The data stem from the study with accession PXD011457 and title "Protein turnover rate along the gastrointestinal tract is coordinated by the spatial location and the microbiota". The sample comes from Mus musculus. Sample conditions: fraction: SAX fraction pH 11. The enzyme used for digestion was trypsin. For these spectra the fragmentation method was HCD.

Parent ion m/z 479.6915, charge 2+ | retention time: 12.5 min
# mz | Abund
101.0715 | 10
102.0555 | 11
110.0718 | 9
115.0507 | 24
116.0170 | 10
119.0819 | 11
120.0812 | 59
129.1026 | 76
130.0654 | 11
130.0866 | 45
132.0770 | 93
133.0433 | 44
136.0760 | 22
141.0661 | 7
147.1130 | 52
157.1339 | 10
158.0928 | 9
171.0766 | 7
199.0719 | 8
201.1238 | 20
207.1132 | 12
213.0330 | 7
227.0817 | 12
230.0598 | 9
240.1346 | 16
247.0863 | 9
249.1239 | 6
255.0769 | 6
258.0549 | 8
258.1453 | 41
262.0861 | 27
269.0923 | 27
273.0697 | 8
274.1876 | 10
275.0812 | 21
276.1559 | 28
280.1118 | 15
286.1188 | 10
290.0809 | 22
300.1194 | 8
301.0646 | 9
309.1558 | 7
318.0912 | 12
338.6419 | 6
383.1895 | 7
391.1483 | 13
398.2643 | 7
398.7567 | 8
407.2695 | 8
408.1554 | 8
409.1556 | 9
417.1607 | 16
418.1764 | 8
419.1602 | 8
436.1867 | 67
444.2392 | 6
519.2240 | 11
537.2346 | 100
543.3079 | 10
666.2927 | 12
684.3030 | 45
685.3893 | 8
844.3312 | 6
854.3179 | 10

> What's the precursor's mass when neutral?
957.368 Da, where the mass equals 2 times (m/z − 1.00728).

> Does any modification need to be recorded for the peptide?
Yes, the peptide bears carbamidomethylation on C2 and carbamidomethylation on C5.

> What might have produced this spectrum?
NC[Carbamidomethyl]FTC[Carbamidomethyl]EK - near certain

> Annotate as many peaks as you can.
- 102.0555: E immonium
- 120.0812: F immonium
- 129.1026: y1-H2O
- 130.0866: y1-NH3
- 133.0433: C(cam) immonium
- 147.1130: y1
- 247.0863: a2
- 249.1239: int. FT
- 258.0549: b2-NH3
- 258.1453: y2-H2O
- 262.0861: int. TC[Carbamidomethyl]
- 275.0812: b2
- 276.1559: y2
- 290.0809: int. C[Carbamidomethyl]E
- 409.1556: int. C[Carbamidomethyl]FT
- 418.1764: y3-H2O
- 419.1602: y3-NH3
- 436.1867: y3
- 519.2240: y4-H2O
- 537.2346: y4
- 666.2927: y5-H2O
- 684.3030: y5
- 844.3312: y6

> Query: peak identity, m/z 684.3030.
The ion at m/z 684.3030 is y5, corresponding to the last 5 residues (FTCEK), charge 1+.

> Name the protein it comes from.
Dihydropyrimidine dehydrogenase [NADP(+)] (Dpyd, Q8CHR6), residues 48 to 54.

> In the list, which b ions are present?
b2.

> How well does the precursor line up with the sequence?
Calculation gives m/z 479.6915, hence an error of 0.0 ppm.